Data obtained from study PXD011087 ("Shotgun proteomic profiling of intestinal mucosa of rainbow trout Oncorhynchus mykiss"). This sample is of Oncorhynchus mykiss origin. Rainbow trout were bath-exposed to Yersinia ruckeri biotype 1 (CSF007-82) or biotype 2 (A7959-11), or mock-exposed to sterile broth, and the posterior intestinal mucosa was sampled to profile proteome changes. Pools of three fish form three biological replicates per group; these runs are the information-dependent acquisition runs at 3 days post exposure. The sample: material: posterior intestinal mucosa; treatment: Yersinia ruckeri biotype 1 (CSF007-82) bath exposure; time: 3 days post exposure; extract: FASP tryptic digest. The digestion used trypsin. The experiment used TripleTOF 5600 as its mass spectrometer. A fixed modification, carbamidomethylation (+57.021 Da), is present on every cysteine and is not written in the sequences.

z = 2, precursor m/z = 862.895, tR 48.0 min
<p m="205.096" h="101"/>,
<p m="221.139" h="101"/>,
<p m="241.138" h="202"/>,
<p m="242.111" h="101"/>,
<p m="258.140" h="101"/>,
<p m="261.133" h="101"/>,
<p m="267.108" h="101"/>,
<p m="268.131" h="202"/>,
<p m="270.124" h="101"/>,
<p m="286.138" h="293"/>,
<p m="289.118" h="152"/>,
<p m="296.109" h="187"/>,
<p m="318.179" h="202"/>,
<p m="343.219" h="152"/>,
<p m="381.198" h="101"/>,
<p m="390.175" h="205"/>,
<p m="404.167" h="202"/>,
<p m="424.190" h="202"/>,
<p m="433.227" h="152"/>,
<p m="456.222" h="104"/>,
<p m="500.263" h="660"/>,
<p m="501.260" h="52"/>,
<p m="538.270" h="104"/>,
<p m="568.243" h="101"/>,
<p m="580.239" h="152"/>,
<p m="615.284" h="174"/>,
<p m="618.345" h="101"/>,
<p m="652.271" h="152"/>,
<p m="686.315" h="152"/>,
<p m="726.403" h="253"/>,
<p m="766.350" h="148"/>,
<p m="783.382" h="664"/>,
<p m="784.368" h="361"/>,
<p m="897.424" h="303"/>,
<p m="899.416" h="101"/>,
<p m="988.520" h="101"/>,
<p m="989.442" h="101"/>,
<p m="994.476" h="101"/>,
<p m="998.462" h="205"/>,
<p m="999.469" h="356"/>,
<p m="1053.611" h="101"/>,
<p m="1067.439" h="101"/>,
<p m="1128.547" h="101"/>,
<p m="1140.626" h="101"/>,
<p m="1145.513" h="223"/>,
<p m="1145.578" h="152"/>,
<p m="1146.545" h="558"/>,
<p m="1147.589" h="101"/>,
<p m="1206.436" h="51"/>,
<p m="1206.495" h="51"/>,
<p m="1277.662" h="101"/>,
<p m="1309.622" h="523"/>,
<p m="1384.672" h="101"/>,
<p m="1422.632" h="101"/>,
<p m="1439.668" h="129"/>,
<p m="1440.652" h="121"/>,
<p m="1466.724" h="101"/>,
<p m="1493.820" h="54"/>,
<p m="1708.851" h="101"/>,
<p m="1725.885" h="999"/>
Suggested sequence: EGVMYFTNPADSTHR (prob. 90%)
Modifications: none
Molecular formula: C74H109N21O25S
Intensity explained: 30%
Bonds covered: 8 of 14
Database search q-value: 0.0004
Stretches of unproven order: E1-V3, M4-Y5, S12-R15
Peak assignments: 258.140 -> a3, 268.131 -> b3-H2O, 286.138 -> b3, 500.263 -> y4, 580.239 -> b5, 615.284 -> y5, 686.315 -> y6, 766.350 -> y7-NH3, 783.382 -> y7, 897.424 -> y8, 998.462 -> y9, 1145.513 -> y10, 1422.632 -> y12-NH3